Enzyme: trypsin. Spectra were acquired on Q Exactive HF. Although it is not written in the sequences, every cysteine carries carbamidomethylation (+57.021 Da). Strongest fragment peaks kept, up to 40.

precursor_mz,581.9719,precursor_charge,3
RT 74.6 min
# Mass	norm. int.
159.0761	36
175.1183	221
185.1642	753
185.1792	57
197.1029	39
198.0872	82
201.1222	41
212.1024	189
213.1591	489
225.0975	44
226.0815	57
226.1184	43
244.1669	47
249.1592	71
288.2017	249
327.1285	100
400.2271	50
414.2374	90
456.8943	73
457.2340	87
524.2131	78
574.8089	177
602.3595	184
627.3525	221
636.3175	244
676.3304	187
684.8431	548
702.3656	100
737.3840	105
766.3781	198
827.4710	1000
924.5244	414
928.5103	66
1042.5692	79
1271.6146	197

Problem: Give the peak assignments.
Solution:
- 175.1183: y1
- 185.1642: a2
- 212.1024: internal PN
- 213.1591: b2
- 226.1184: internal PQ
- 288.2017: y2
- 327.1285: internal PND
- 414.2374: y7²⁺
- 602.3595: y5
- 636.3175: y11²⁺
- 676.3304: y12-NH3²⁺
- 684.8431: y12²⁺
- 766.3781: y13²⁺
- 827.4710: y7
- 928.5103: y8
- 1042.5692: y9

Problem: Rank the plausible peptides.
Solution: VLYPNDNTPQGKELR
Chance of being right: 99%

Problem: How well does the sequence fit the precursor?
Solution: Taking 581.9723 as the calculated m/z, the error equals -0.7 ppm.

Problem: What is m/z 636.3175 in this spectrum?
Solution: It is y11²⁺ at m/z 636.3175: the last 11 residues (NDNTPQGKELR), charge 2+.

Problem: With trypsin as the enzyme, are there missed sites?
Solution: 1, after K12.